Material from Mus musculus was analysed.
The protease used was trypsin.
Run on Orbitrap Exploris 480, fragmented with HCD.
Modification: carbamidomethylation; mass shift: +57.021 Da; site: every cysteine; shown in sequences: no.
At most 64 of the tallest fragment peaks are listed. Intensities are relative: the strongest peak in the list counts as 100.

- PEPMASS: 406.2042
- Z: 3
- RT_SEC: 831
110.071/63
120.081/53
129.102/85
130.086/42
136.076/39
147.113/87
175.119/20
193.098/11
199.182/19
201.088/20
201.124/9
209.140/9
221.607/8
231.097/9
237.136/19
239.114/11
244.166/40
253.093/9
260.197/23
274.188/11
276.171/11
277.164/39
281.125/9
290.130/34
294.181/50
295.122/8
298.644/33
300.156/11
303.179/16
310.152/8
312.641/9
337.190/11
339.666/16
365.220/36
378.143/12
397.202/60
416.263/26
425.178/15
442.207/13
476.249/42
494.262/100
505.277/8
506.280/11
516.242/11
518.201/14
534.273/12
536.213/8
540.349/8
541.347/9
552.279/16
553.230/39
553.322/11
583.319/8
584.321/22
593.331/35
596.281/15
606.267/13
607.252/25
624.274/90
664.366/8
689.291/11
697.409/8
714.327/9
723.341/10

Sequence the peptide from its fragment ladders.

The precursor at m/z 406.2042, charge 3+, has a neutral mass of 1215.591 Da.

From the C-terminus, the y series, with water plus one proton (19.018) as its origin:
y1 147.113: +128.095 = K
y2 294.181: +147.068 = F
y3 365.220: +71.039 = A
y4 494.262: +129.042 = E
y5 593.331: +99.069 = V
y6 664.366: +71.035 = A
Difference between MH+ and the last y ion: 552.23 = a gap, left open

The b series is read from the N-terminus and starts from a proton (1.007):
b 310.152: +309.145 = a gap, left open
b 425.178: +115.026 = D
b 624.274: +199.096 = a gap, perhaps A + Q
b 723.341: +99.067 = V

Between the cleavages of b 425.178 and y 664.366, by the precursor mass: 128.06 = Q

Partial sequence: <309.145>DQAVEAFK.

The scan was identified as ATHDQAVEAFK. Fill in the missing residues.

Gap 309.145 -> ATH (309.144)
Whole peptide: calculated 1215.588 Da, measured 1215.591.

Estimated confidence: 0.99
Explained peaks:
110.071 → imm(H)
120.081 → imm(F)
129.102 → y1-H2O+
130.086 → y1-NH3+
147.113 → y1+
201.088 → int EA
239.114 → int TH
253.093 → int HD
276.171 → y2-H2O+
294.181 → y2+
300.156 → int AVE
310.152 → b3+
312.641 → b6++
365.220 → y3+
425.178 → b4+
476.249 → y4-H2O+
494.262 → y4+
536.213 → b5-NH3+
593.331 → y5+
596.281 → a6+
606.267 → b6-H2O+
607.252 → b6-NH3+
624.274 → b6+
664.366 → y6+
723.341 → b7+